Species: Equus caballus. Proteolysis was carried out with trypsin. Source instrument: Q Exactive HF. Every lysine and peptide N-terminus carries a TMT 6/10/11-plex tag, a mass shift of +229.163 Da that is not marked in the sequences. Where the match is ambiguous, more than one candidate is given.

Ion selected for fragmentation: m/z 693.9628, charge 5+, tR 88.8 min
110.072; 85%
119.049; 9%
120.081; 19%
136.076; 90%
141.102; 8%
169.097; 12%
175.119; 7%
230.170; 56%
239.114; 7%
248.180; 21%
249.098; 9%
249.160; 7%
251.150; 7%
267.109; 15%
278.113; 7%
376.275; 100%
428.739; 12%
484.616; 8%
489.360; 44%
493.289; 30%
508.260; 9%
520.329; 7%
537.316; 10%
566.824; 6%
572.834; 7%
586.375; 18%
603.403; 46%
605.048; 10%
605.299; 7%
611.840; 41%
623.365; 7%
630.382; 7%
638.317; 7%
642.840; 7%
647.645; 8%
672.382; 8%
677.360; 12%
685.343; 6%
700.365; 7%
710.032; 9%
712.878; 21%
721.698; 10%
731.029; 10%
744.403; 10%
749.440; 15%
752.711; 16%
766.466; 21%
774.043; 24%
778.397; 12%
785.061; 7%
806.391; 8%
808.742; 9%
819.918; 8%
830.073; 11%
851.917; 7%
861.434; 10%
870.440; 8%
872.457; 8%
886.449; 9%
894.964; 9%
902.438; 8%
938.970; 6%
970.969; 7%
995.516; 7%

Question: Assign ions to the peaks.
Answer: 376.275 y1 | 489.360 y2 | 603.403 y3 | 766.466 y4 | 508.260 b2 | 611.840 b6^2+ | 677.360 b7^2+ | 712.878 b8^2+ | 778.397 b9^2+ | 851.917 b10^2+ | 902.438 b11^2+ | 970.969 b12^2+ | 647.645 b12^3+ | 685.343 b13^3+ | 731.029 b14^3+ | 774.043 b15^3+ | 806.391 b16^3+ | 830.073 b17^3+ | 586.375 y3-NH3 | 749.440 y4-NH3 | 141.102 int PA-CO | 169.097 int PA | 239.114 int TH | 249.098 int HE-H2O | 251.150 int HL | 267.109 int HE | 278.113 int YN | 110.072 imm H | 136.076 imm Y | 230.170 whole tag

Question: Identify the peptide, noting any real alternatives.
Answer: YDKIEDMAMM[Oxidation]THLHEPAVLYNLK (strong)

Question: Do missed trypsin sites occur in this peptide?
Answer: 1 left uncut: after K3.

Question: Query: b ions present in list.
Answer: b2, b6, b7, b8, b9, b10, b11, b12, b13, b14, b15, b16 and b17.

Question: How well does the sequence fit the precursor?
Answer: The theoretical m/z is 693.9696, which gives an error of -9.8 ppm.